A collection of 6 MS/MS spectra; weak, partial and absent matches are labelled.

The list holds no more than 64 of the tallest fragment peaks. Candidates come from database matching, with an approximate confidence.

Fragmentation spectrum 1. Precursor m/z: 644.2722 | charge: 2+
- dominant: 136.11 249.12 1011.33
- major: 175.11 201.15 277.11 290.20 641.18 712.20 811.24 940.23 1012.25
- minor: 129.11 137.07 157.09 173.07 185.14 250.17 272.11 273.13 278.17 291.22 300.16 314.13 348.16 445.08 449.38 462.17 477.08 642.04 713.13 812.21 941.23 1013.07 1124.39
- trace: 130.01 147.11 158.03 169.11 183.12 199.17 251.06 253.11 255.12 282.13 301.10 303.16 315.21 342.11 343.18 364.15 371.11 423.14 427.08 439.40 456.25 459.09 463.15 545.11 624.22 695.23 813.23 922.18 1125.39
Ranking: {"EFAES[Phospho]WSVPR": 0.75, "EFAESWS[Phospho]VPR": 0.15}
Protein: Neugrin (Ngrn, Q99KS2)
Neutral mass: 1286.530 Da
Ions assigned (first sequence): {"157.09": "y1-H2O", "175.11": "y1", "249.12": "a2", "255.12": "y2-NH3", "272.11": "y2", "277.11": "b2", "348.16": "b3", "371.11": "y3", "459.09": "b4-H2O", "477.08": "b4", "811.24": "y6", "940.23": "y7", "941.23": "y7 isotope", "1011.33": "y8", "1012.25": "y8 isotope"}

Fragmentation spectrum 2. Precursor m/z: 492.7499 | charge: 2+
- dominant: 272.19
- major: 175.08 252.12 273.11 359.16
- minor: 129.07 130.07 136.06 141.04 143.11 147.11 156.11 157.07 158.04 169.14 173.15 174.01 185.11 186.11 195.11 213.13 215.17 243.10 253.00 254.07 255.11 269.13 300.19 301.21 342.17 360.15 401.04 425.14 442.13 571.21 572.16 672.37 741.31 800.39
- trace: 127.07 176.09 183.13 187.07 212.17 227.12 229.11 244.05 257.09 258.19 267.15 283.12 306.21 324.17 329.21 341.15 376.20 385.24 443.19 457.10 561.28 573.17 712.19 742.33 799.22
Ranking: {"[Acetyl]-YKS[Phospho]LVPR": 0.65, "KGGSLS[Phospho]SIR": 0.10, "something else": 0.25}
Neutral mass: 983.485 Da
Ions assigned (first sequence): {"136.06": "imm Y", "175.08": "y1", "243.10": "y4^2", "255.11": "y2-NH3", "272.19": "y2", "306.21": "a2"}

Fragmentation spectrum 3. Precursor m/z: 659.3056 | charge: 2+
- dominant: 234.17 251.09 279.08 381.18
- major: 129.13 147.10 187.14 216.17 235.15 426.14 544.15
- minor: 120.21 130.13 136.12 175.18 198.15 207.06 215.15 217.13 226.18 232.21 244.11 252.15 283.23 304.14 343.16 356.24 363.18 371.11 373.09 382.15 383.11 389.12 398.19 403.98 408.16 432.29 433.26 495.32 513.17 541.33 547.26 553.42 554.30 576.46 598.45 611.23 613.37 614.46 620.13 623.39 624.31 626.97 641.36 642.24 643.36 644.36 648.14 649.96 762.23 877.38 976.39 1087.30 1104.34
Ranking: no peptide assigned
Neutral mass: 1316.597 Da

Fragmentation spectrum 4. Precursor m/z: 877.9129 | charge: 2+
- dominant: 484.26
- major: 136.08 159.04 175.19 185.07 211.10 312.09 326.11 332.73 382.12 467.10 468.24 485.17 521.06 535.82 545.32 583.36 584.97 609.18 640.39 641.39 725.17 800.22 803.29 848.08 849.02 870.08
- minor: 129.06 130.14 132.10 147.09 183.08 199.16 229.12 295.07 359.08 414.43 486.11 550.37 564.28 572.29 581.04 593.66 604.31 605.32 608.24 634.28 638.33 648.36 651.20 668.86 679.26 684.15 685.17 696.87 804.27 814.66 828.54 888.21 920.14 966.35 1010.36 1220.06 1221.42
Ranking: none found
Neutral mass: 1753.811 Da

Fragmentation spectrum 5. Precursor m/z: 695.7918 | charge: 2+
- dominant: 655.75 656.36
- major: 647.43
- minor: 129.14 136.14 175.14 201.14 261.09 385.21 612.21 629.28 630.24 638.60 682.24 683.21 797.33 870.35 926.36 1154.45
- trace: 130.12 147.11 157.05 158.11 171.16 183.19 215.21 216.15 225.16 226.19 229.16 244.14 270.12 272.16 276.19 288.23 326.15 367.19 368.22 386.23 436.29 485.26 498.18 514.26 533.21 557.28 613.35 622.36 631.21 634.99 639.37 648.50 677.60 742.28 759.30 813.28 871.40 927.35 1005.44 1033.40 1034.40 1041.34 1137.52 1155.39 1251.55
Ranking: unassigned
Neutral mass: 1389.569 Da

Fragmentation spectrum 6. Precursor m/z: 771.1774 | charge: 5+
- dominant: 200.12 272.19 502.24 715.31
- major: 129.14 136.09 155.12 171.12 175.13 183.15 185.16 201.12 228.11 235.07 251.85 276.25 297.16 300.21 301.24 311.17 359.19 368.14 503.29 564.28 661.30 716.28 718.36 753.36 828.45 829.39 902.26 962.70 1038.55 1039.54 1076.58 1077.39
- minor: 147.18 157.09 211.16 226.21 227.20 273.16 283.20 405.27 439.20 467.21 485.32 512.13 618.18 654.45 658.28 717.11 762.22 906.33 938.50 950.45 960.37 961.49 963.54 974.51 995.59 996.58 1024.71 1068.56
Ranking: unassigned
Neutral mass: 3850.851 Da

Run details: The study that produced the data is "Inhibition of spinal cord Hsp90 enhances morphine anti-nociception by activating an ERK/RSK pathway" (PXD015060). The sample comes from Mus musculus. These spectra were measured on Orbitrap Fusion Lumos. Low-resolution MS/MS; allow 0.5 m/z on fragment masses.